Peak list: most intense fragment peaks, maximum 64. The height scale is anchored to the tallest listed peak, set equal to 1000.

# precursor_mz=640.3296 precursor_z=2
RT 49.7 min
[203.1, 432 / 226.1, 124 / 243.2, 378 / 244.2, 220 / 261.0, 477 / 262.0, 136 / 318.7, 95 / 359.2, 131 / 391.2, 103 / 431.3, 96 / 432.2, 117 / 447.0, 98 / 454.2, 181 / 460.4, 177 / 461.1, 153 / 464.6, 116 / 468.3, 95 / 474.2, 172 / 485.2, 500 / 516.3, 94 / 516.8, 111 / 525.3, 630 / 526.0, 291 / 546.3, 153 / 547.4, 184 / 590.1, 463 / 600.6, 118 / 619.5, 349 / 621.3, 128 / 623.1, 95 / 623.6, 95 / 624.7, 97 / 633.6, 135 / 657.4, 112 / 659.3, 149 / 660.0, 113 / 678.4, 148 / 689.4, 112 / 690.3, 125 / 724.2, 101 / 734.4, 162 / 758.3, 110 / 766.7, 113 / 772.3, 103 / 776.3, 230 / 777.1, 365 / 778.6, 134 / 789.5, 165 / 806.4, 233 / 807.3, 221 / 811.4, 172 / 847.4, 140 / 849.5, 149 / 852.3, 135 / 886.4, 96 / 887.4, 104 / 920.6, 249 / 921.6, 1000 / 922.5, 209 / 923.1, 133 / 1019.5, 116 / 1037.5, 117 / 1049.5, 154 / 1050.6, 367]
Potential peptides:
  TEKDFLDAVNK (confident)
Molecular formula: C56H90N14O20
Theoretical neutral mass: 1278.6456 Da
Precursor error: -0.7 ppm
Share of listed intensity explained: 42%
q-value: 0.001
Residues the ladder does not order: A8-V9, N10-K11
Identified fragments:
203.1  a2
243.2  y2-H2O
261.0  y2
359.2  b3
431.3  y4
474.2  b4
525.3  y9^2
546.3  y5
590.1  y10^2
621.3  b5
659.3  y6
734.4  b6
806.4  y7
849.5  b7
921.6  y8
922.5  y8 isotope
1019.5  b9
1049.5  y9

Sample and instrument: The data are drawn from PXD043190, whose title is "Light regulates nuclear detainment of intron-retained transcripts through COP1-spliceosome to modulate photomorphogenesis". Sample: Arabidopsis thaliana. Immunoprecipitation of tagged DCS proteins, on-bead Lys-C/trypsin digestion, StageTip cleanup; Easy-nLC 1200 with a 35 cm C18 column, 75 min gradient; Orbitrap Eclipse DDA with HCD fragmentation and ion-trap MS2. Conditions of this sample: genotype: DCS5 overexpression (YFP tag); treatment: immunoprecipitation bait DCS5 (YFP tag). The sample was digested using trypsin. Method used for fragmentation: HCD. Low-resolution MS/MS; allow 0.5 m/z on fragment masses.